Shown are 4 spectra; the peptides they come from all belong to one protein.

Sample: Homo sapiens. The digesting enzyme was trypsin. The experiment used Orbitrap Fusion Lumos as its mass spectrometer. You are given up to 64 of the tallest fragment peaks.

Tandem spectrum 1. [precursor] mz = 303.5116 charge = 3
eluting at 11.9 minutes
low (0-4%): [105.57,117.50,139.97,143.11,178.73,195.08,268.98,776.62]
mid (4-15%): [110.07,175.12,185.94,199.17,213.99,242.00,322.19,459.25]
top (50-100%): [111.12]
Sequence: KALHHFR
Est. probability: 95%
Competing matches: none
Fragment matches: immonium H (110.07), y1 (175.12), y3 (459.25), y2 (322.19)

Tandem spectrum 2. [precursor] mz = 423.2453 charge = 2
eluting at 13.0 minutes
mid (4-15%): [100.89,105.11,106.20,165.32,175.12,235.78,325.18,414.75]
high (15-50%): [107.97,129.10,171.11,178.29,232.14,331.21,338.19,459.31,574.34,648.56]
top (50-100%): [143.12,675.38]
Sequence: GLTDKVGR
Est. probability: 99%
Competing matches: none
Fragment matches: y6 (675.38), a2 (143.12), y4 (459.31), y6 2+ (338.19), y5 (574.34), y3 (331.21), b2 (171.11), y2 (232.14), y1 (175.12)

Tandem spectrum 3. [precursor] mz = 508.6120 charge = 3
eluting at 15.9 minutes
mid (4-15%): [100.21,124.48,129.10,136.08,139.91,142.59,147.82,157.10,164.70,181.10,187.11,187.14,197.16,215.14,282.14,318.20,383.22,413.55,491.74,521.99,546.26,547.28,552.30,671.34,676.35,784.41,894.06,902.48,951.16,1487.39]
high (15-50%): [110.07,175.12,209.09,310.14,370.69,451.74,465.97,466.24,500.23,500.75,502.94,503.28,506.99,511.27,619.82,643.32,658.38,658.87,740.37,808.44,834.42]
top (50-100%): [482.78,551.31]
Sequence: (pyro)-QPTLHRPSIQAHR
Est. probability: 99%
Competing matches: none
Fragment matches: y9 2+ (551.31), y8 2+ (482.78), y1 (175.12), y11 2+ iso1 (658.87), y11 2+ (658.38), y7 (808.44), y4 (511.27), immonium H (110.07), precursor-NH3 3+ (502.94), b3 (310.14), b2 (209.09), y3 (383.22), a3 (282.14), a2 (181.10)

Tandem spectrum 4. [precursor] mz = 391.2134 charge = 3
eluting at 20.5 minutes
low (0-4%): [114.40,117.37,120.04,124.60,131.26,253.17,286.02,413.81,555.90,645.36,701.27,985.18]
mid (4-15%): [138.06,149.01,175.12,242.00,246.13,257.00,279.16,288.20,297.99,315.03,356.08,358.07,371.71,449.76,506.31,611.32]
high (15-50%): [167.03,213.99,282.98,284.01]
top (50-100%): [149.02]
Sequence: C(cam)LRPEDILR
Est. probability: 99%
Competing matches: none
Fragment matches: y1 (175.12), y7 2+ (449.76), y8 2+ (506.31), y2 (288.20), a2 (246.13), y6 2+ (371.71), y5 (645.36)

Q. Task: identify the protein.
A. DNA-directed RNA polymerase I subunit RPA1 (POLR1A, O95602).